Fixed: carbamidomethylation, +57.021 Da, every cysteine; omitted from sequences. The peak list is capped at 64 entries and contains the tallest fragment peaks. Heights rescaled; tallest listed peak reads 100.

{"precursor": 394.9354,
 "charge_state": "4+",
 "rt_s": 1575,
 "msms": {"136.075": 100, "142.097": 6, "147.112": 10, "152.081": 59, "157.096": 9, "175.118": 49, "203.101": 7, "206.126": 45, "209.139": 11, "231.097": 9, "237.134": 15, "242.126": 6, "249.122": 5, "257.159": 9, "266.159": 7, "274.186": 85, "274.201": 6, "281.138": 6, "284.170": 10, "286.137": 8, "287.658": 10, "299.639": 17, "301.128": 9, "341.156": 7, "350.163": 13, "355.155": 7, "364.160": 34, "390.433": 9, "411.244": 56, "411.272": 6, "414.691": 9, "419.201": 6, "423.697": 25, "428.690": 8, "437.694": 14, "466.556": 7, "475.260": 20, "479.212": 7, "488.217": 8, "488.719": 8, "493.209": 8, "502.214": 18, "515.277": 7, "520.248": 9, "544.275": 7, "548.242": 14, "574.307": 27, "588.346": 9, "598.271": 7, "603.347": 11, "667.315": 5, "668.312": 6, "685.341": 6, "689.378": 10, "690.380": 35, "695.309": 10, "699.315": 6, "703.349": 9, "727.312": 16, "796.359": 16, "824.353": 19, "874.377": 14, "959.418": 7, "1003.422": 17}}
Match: (ac)-HFRDEFEYHVR
Reliability: 0.85
Not ruled out: something unlisted, probability 0.15
PTMs: acetylation on the N-terminus | Molecular formula: C72H97N21O20 | Calculated monoisotopic mass: 1575.7219 Da | Mass error: -5.9 ppm | Explained intensity: 68% | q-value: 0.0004 | Protein: NADH-quinone oxidoreductase subunit F (nuoF, A5FKK2) | Species: Flavobacterium johnsoniae | Order not shown by the fragments: F2-R3
Assignments: 136.075 immonium Y, 152.081 a1, 175.118 y1, 206.126 y3++, 209.139 int HV-CO, 237.134 int HV, 242.126 b3++, 257.159 y2-NH3, 274.186 y2, 287.658 y4++, 299.639 b4++, 301.128 int YH, 355.155 b5-H2O++, 364.160 b5++, 390.433 precursor-H2O++++, 411.244 y3, 419.201 int FRD, 428.690 b6-H2O++, 437.694 b6++, 466.556 y10+++, 493.209 b7-H2O++, 502.214 b7++, 548.242 int FRDE, 574.307 y4, 598.271 b4, 685.341 y5-H2O, 699.315 a5, 703.349 y5, 727.312 b5, 874.377 b6, 1003.422 b7

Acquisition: The sample is from Flavobacterium johnsoniae UW101. Experimental condition: strain: UW101; material: soluble fraction; extract: SDS-PAGE gel bands, trypsin digest. Proteins were digested with trypsin. MS instrument: Orbitrap Fusion Lumos.